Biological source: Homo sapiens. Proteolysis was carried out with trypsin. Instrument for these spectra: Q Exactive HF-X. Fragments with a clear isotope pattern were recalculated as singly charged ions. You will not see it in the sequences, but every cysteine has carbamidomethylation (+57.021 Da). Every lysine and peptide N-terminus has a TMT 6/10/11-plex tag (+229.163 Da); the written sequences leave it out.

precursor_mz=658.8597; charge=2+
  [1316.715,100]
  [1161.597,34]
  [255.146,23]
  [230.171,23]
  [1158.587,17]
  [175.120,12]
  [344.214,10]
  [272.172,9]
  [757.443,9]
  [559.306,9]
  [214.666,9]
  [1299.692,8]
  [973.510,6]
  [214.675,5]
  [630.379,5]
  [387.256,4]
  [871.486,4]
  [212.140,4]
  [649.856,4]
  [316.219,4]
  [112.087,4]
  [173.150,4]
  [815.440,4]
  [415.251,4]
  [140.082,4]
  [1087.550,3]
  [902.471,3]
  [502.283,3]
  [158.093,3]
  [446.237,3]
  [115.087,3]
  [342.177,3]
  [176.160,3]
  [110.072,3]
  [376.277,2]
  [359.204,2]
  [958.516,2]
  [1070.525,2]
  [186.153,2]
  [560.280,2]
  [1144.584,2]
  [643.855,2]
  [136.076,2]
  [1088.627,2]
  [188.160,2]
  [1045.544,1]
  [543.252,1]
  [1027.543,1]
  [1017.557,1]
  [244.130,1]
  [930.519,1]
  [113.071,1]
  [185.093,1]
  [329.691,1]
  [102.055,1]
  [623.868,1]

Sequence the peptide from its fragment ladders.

The precursor at m/z 658.8597 with charge 2+ has a neutral mass of 1315.705 Da.

From the C-terminus, the y series, with water plus one proton (19.018) as its origin:
y1 175.120: +156.102 = R
y2 272.172: +97.052 = P
y3 359.204: +87.032 = S
y4 446.237: +87.033 = S
y5 560.280: +114.043 = N
y? 815.440: +255.160 = perhaps R + V (order unknown)
y? 902.471: +87.031 = S
y? 973.510: +71.039 = A
Whole peptide (MH+) minus the last y ion: 343.20 = N with the terminal +229.16

b series, reading in from the N-terminus, initial value a proton (1.007):
b1 344.214: +343.207 = N with the terminal +229.16
b2 415.251: +71.037 = A
b3 502.283: +87.032 = S
b4 559.306: +57.023 = G
b6 757.443: +198.137 = possibly V + V
b7 871.486: +114.043 = N
b8 958.516: +87.030 = S
b9 1045.544: +87.028 = S
The gap from the last b ion to the whole peptide (MH+, less water) is 253.16, which corresponds to perhaps P + R (order unknown)

Together the steps give NASG[198.137]NSSPR, with each open stretch written as its mass.

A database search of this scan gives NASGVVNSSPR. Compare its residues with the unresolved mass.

198.137: VV, 198.137 by calculation
Total: 1315.705 Da calculated, 1315.705 Da from the precursor.

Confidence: 0.99
Peak assignments:
1316.72 → p
255.15 → y2-NH3
230.17 → cleaved tag
175.12 → y1
344.21 → b1
272.17 → y2
757.44 → b6
559.31 → b4
973.51 → y10
387.26 → a2
871.49 → b7
649.86 → p-H2O(2+)
316.22 → a1
112.09 → R-NH3 immonium
815.44 → y8
415.25 → b2
902.47 → y9
502.28 → b3
158.09 → y1-NH3
446.24 → y4
342.18 → y3-NH3
359.20 → y3
958.52 → b8
560.28 → y5
1045.54 → b9
543.25 → y5-NH3
1027.54 → b9-H2O
1017.56 → a9
244.13 → SGV internal
930.52 → a8